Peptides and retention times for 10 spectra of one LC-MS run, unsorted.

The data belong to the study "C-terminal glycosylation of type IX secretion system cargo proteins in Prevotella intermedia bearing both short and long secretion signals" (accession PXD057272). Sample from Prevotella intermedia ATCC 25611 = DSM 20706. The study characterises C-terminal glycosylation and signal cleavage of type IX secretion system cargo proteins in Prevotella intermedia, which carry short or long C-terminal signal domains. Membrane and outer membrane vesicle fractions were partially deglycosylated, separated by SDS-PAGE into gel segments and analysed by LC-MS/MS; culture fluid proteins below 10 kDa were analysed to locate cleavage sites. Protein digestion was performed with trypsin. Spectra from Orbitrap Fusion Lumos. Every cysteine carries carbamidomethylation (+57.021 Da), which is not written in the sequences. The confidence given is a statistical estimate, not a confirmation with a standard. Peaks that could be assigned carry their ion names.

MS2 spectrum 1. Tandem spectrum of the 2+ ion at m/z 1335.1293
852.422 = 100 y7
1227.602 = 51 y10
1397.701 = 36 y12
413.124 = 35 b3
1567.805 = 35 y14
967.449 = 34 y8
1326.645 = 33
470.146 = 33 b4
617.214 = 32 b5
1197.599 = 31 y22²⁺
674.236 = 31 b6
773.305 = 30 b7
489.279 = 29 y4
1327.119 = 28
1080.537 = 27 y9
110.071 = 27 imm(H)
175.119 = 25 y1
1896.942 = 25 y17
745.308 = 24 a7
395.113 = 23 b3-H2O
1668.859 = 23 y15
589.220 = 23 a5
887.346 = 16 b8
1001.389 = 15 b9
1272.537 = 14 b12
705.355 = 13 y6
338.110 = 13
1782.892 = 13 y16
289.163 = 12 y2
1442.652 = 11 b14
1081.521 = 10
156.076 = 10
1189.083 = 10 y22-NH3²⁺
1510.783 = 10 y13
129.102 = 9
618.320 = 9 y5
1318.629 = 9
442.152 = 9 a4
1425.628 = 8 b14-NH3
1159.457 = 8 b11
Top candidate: CDHGFGVNNTGLAVFLDFSESINR
Match confidence: confident, 99%
RT (min): 56.0

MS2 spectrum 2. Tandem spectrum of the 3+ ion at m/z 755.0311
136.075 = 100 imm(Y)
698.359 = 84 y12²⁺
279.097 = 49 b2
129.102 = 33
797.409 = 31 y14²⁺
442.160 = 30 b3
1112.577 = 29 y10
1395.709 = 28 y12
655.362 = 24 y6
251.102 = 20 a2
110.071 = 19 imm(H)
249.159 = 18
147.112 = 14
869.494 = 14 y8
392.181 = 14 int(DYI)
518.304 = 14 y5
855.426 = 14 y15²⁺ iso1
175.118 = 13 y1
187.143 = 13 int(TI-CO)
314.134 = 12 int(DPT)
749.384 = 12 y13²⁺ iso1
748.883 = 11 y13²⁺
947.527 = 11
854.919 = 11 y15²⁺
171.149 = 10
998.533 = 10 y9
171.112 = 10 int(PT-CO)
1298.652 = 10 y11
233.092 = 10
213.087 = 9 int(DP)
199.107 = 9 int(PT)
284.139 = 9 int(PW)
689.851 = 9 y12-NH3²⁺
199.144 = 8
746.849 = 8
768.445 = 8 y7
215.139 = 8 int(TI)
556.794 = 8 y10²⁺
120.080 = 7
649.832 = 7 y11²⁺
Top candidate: YDYIDPTPWNETIHSGKAR
Match confidence: confident, 99%
RT (min): 35.6

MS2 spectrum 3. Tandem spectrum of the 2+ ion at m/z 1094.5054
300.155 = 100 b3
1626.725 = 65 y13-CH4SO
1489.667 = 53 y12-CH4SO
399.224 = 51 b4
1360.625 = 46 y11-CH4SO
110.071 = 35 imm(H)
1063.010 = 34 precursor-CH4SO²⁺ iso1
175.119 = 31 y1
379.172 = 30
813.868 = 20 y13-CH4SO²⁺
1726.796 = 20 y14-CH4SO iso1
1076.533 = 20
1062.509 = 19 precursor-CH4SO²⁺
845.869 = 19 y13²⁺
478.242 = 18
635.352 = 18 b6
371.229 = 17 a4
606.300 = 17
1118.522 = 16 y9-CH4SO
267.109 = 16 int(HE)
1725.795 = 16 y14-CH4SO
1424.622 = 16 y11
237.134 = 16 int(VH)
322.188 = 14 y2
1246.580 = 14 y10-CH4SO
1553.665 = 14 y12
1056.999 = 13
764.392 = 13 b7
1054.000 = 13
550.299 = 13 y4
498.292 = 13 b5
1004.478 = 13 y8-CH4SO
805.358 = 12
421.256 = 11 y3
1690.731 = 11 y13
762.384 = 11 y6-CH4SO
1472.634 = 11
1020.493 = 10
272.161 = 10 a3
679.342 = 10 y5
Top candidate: ADIVVHENQNNQM[Oxidation]EEVFR
Match confidence: confident, 99%
RT (min): 30.0

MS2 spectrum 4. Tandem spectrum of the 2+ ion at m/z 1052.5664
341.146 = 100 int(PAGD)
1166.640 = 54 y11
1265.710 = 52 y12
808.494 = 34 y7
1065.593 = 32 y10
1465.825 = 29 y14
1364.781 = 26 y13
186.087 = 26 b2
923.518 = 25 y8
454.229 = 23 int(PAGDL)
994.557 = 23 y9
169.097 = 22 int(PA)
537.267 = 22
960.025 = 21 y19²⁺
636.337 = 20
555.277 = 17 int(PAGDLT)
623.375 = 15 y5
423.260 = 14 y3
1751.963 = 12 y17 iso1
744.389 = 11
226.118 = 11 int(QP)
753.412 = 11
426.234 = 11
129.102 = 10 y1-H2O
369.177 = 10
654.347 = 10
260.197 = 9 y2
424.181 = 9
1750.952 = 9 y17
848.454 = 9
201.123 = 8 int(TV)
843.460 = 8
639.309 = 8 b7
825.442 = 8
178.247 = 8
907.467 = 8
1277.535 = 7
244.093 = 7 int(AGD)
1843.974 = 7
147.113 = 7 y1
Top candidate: GQPAGDLTVVTAADGKTVYLK
Match confidence: confident, 99%
RT (min): 38.4

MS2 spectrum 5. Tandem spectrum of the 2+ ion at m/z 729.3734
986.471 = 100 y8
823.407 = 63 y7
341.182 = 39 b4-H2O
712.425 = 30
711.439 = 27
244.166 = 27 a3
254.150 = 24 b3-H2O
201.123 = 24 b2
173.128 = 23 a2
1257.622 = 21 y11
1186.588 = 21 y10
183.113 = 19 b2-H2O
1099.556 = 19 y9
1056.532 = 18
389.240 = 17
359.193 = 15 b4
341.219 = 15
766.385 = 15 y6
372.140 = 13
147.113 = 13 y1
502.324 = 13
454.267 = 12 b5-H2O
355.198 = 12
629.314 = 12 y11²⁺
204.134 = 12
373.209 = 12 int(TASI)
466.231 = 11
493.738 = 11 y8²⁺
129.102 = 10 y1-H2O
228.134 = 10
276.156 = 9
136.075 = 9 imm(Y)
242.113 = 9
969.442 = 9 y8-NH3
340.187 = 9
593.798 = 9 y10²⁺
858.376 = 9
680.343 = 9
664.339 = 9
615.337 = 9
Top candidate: VTASIYGGENRYK
Match confidence: confident, 99%
RT (min): 24.8

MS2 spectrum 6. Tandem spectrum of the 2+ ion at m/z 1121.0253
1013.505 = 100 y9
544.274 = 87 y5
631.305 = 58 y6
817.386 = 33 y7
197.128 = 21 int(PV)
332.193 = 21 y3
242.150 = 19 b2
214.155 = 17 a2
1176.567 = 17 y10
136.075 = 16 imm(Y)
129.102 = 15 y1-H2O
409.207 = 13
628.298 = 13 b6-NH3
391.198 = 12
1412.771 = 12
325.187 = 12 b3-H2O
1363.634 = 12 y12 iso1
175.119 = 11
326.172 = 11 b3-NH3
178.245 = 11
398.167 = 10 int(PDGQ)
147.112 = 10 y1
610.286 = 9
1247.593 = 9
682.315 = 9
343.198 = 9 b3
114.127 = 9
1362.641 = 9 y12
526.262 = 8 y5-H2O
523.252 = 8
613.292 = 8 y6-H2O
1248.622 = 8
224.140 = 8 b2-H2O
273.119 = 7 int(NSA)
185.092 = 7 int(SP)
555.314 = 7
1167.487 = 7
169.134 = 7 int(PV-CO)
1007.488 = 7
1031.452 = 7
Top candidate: QLTTNSAYDAYPVWSPDGQK
Match confidence: confident, 99%
RT (min): 42.1

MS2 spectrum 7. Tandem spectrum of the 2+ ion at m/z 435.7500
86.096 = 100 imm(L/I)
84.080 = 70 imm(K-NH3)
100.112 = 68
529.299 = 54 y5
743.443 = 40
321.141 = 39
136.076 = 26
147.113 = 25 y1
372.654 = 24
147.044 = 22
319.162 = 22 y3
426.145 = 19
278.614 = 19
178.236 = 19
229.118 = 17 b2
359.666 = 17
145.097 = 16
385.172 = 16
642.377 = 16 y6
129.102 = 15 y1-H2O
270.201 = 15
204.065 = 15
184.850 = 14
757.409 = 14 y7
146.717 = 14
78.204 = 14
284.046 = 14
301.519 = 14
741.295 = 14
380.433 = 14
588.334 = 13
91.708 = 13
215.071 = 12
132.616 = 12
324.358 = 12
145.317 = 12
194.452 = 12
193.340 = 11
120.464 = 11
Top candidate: LDLPLDGK
Match confidence: confident, 99%
RT (min): 36.7

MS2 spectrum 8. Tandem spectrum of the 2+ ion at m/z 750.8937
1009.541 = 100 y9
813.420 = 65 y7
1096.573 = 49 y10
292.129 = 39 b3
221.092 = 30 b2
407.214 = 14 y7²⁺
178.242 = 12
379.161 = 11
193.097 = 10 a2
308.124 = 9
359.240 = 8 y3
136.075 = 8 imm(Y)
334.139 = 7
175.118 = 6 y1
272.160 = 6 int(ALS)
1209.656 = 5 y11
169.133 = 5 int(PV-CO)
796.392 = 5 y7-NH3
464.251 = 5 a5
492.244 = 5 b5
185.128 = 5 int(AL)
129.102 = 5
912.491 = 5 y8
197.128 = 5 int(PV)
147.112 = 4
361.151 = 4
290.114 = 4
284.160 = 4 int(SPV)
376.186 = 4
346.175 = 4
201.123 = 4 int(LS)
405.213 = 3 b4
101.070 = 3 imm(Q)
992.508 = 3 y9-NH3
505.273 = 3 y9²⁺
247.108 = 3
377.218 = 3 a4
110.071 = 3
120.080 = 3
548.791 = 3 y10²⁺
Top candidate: GYALSPVPQNDALR
Match confidence: confident, 99%
RT (min): 36.9

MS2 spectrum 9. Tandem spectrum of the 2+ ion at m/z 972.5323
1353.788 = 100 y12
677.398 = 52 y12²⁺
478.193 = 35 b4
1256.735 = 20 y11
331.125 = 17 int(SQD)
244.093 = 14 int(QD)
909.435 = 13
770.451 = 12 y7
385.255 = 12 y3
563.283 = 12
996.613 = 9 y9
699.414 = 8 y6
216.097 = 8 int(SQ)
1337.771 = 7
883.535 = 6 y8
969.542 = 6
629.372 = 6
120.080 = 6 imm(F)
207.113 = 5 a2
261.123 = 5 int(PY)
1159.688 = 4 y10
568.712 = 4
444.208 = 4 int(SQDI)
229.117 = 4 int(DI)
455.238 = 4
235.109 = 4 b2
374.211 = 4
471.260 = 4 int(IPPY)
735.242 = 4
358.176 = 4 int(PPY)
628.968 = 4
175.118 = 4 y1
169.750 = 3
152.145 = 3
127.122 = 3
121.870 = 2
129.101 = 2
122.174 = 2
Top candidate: FSQDIPPYIIAGKEPIR
Match confidence: confident, 99%
RT (min): 40.0

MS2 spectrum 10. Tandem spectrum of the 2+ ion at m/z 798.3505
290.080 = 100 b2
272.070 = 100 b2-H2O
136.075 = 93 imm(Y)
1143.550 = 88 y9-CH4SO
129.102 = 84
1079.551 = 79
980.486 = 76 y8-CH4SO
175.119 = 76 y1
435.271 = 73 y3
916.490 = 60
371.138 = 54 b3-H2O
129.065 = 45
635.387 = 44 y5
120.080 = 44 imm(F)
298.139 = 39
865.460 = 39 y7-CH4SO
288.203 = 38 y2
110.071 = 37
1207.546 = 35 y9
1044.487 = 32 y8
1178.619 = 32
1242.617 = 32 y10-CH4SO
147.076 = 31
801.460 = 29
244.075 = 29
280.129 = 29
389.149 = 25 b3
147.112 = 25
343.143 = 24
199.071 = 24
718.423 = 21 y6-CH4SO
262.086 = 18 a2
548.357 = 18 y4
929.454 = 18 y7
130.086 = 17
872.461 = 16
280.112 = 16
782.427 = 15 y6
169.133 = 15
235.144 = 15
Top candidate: ECVYDM[Oxidation]M[Oxidation]SIFLR
Match confidence: confident, 99%
RT (min): 42.1